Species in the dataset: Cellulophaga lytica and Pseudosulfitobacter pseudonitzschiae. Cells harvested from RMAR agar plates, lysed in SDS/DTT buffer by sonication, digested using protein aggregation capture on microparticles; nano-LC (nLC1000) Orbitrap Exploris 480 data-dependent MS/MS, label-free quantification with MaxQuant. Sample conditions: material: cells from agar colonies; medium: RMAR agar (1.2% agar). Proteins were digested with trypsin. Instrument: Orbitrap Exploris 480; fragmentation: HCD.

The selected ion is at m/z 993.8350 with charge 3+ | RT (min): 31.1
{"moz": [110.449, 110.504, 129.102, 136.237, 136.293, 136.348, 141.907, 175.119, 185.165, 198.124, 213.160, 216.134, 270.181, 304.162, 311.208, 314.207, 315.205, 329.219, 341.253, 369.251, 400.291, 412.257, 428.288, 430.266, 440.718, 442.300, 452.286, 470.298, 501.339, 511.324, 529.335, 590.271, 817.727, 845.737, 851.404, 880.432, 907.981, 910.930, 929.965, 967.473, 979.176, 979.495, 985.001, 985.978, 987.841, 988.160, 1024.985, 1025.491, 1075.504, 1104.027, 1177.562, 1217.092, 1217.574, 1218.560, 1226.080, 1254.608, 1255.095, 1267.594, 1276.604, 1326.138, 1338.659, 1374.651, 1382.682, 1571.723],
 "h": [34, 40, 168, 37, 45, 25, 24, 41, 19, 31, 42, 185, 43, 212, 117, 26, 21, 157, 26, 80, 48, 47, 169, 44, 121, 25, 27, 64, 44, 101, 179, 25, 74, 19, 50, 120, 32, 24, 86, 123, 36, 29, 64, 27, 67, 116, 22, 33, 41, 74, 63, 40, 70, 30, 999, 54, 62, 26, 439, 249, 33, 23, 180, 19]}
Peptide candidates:
  SKLVTPFGTDISNGVVNAPSDGFTRDER	99%
Modified residues: none
Mass error: +3.3 ppm
Bond coverage: 14 of 27
Source protein: TonB-dependent receptor plug (Celly_0667, F0RBA0)
Position in protein: 591-618
Assignments:
175.119  y1
304.162  y2
880.432  y7
440.718  y7^2
590.271  y10^2
910.930  y17^2
967.473  y18^2
1024.985  y19^2
1075.504  y20^2
1104.027  y21^2
1177.562  y22^2
1226.080  y23^2
1276.604  y24^2
1326.138  y25^2
1382.682  y26^2
216.134  b2
329.219  b3
428.288  b4
529.335  b5
1338.659  b26^2
1217.574  y23-NH3^2
1267.594  y24-H2O^2
198.124  b2-H2O
311.208  b3-H2O
511.324  b5-H2O
400.291  a4
501.339  a5
988.160  precursor-NH3^3
185.165  int(LV-CO)
213.160  int(LV)
314.207  int(LVT)
341.253  int(KLV)
442.300  int(KLVT)
1025.491  y19^2 M+1